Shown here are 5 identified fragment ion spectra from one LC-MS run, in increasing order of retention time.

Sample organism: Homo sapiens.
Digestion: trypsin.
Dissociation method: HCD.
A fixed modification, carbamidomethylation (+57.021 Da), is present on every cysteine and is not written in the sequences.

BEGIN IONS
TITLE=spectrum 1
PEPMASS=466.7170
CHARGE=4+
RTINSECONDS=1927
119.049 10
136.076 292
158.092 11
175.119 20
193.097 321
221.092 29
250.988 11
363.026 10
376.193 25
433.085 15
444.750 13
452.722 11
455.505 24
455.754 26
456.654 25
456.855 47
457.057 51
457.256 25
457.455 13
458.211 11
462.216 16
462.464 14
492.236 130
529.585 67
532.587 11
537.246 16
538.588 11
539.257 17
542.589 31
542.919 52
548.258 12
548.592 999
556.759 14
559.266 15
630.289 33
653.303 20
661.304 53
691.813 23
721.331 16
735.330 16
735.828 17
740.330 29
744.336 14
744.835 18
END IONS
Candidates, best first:
1) GYGGNRFESRSGGYGGSR [0.99]
Modified residues: none
What each peak is:
ion	m/z
y1	175.119
y4	376.193
y5	539.257
y7	653.303
y8	740.330
y10^2	492.236
y11^2	556.759
y12^2	630.289
y15^3	529.585
y16^3	548.592
b2	221.092
b14^2	744.835
y1-17	158.092
b14-18^2	735.828
a2	193.097
precursor-18^4	462.216
precursor-17^4	462.464
immonium Y	136.076

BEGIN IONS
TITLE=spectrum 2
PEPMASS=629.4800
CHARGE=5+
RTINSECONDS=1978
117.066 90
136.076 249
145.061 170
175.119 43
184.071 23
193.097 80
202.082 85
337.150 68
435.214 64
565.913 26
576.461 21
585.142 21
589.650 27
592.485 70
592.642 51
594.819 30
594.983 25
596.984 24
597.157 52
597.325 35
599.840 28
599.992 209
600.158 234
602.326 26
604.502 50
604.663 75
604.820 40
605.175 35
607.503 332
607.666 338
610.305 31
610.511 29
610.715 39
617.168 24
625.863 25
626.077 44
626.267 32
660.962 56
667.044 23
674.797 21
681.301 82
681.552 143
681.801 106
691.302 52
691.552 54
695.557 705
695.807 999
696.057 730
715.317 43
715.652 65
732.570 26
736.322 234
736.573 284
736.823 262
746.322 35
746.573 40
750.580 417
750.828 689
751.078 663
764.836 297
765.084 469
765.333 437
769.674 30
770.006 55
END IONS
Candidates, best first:
1) SGGYGGSRDYYSSRSQSGGYSDRSSGGSYR [0.90]
Modified residues: none
What each peak is:
ion	m/z
y1	175.119
y8^2	435.214
y13^2	674.797
y19^3	660.962
y20^3	715.317
y21^3	769.674
b2	145.061
b3	202.082
b3-18	184.071
a2	117.066
immonium Y	136.076
y20^3 13C	715.652
y21^3 13C	770.006

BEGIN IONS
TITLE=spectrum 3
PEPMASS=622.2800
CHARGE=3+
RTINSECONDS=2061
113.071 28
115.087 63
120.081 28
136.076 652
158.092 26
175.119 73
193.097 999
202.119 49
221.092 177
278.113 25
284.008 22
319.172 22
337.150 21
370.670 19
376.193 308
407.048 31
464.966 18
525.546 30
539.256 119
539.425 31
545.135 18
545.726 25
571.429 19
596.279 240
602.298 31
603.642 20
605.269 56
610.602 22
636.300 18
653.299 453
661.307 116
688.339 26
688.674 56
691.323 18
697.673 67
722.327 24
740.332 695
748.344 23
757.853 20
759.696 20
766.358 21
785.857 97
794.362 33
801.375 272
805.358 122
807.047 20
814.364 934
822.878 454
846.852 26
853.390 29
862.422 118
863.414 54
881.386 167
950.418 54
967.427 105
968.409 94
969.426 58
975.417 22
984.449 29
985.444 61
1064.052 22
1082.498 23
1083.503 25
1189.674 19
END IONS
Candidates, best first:
1) GYGGNRFESR(cit)SGGYGGSR [0.99]
Modified residues: citrullination on R10
What each peak is:
ion	m/z
y1	175.119
y3	319.172
y4	376.193
y5	539.256
y6	596.279
y7	653.299
y8	740.332
y8^2	370.670
y10	984.449
y15^2	794.362
y16^2	822.878
b2	221.092
b3	278.113
b6	605.269
b8	881.386
b9	968.409
y1-17	158.092
y8-18	722.327
y10-17	967.427
y15-17^2	785.857
y16-17^2	814.364
b9-18	950.418
a2	193.097
a8	853.390
immonium F	120.081
immonium Y	136.076

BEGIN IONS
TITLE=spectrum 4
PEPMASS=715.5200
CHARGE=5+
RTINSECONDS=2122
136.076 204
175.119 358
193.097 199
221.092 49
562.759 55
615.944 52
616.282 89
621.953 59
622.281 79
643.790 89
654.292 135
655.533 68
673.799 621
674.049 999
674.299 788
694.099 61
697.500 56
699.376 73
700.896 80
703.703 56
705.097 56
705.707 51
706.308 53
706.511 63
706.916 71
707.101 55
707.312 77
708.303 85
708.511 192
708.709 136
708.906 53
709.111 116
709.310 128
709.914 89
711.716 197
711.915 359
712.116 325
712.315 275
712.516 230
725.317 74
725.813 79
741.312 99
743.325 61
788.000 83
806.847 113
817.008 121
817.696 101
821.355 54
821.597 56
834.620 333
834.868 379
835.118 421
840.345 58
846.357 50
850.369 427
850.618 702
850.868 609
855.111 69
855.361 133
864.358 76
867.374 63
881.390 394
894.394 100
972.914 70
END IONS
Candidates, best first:
1) GYGGNRFESRSGGYGGSRDYYSSRSQSGGYSDR via the M+1 peak [0.90]
Modified residues: none
What each peak is:
ion	m/z
y1	175.119
y6	654.292
y7	741.312
y12^2	643.790
y13^2	725.317
y14^2	806.847
y15^2	864.358
y22^3	788.000
y23^3	817.008
b2	221.092
b8	881.390
b10^2	562.759
b18^3	615.944
y15-18^2	855.361
a2	193.097
precursor-18^5	711.716
precursor-17^5	711.915
immonium Y	136.076
b18^3 13C	616.282
precursor-17^5 13C	712.116
precursor-17^5 13C2	712.315
precursor-17^5 13C3	712.516
y13^2 13C	725.813

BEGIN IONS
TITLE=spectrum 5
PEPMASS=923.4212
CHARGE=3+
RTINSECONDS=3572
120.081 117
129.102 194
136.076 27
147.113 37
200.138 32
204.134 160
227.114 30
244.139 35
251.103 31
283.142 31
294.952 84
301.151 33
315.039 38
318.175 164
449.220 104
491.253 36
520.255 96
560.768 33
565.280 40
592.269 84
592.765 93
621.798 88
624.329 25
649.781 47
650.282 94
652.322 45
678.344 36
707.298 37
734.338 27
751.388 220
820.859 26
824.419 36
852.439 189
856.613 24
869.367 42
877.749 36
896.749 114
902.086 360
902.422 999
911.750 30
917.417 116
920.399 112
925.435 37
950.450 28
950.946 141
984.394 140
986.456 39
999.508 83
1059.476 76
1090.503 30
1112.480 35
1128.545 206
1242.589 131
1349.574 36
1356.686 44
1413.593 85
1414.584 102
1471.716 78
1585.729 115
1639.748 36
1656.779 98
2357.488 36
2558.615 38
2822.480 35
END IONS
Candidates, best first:
1) SRGFGFVTFENIDDAKDAM(ox)MAMNGK [0.85]
2) SRGFGFVTFENIDDAKDAMM(ox)AMNGK [0.10]
Modified residues: oxidation on M19
What each peak is, assuming the first:
ion	m/z
y1	147.113
y2	204.134
y3	318.175
y4	449.220
y5	520.255
y8	869.367
y9	984.394
y10	1112.480
y11^2	592.269
y12^2	649.781
y13	1413.593
y13^2	707.298
y15^2	820.859
b2	244.139
b6	652.322
b7	751.388
b8	852.439
b9	999.508
b10	1128.545
b11	1242.589
b11^2	621.798
b12^2	678.344
b14	1585.729
b15	1656.779
b17^2	950.450
b19^2	1059.476
y1-18	129.102
y3-17	301.151
y9-64	920.399
b2-17	227.114
b9-18^2	491.253
b15-17	1639.748
a6	624.329
precursor-64^3	902.086
precursor-18^3	917.417
internal AK	200.138
immonium F	120.081
precursor-64^3 13C	902.422